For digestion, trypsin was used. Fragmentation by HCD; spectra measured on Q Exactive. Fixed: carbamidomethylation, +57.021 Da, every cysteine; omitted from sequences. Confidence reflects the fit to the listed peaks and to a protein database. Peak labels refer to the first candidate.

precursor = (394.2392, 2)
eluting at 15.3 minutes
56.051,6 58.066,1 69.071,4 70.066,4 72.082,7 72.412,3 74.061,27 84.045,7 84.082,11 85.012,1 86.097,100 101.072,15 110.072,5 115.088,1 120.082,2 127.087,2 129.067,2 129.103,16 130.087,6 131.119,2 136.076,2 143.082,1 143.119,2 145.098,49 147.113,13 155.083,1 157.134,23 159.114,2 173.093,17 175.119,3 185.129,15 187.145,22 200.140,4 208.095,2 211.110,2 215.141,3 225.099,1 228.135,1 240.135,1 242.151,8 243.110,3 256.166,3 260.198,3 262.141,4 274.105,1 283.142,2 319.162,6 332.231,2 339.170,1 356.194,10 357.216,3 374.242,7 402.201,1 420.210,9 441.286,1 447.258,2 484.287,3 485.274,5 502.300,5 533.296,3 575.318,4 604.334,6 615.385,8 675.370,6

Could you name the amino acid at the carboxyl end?
Lysine (K)

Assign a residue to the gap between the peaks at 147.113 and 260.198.
The distance between the peaks is 113.085, which fits the residue mass of leucine or isoleucine (L/I), 113.084.

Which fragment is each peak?
y1 +K	147.113
y2 +I	260.198
y3 +N	374.242
y4 +Q	502.300
y5 +L	615.385
b2 +TA	173.093
y1-H2O	129.103
y1-NH3	130.087
y3-NH3	357.216
y4-H2O	484.287
y4-NH3	485.274
b2-H2O	155.083
a1	74.061
a2	145.098
internal NI-CO	200.140
internal NI	228.135
internal LQ	242.151
internal QN	243.110
internal LQN	356.194
immonium Q-NH3	84.045
immonium K-NH3	84.082
immonium L/I	86.097
immonium Q	101.072

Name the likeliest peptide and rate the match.
TALQNIK - 99%
Looks chimeric with: IAALTGDK (2+), giving b2 185.129, b3 256.166, y2 262.141, y3 319.162, y4 420.210, y5 533.296, y6 604.334, y7 675.370